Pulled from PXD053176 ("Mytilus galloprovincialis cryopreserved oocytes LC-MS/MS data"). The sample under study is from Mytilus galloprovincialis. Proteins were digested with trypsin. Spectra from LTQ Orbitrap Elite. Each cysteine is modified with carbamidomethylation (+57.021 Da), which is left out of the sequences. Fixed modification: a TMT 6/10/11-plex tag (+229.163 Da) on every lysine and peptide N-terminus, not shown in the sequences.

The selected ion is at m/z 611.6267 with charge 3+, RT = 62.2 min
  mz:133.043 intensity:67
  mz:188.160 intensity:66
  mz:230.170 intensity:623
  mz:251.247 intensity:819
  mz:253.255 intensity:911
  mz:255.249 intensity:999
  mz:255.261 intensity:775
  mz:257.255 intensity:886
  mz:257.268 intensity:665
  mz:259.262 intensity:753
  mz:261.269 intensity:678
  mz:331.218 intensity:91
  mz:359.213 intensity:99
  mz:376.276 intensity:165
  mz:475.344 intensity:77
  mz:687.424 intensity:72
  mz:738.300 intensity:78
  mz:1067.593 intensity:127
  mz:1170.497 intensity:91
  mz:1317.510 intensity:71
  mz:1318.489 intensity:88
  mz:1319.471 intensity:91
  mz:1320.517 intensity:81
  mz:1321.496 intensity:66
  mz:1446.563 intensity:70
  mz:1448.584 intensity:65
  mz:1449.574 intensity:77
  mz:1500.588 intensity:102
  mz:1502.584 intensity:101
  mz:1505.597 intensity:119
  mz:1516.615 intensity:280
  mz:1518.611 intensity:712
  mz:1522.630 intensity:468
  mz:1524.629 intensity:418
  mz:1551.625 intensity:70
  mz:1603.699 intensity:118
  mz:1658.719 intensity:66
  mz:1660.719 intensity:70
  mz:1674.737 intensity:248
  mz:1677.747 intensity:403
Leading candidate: unknown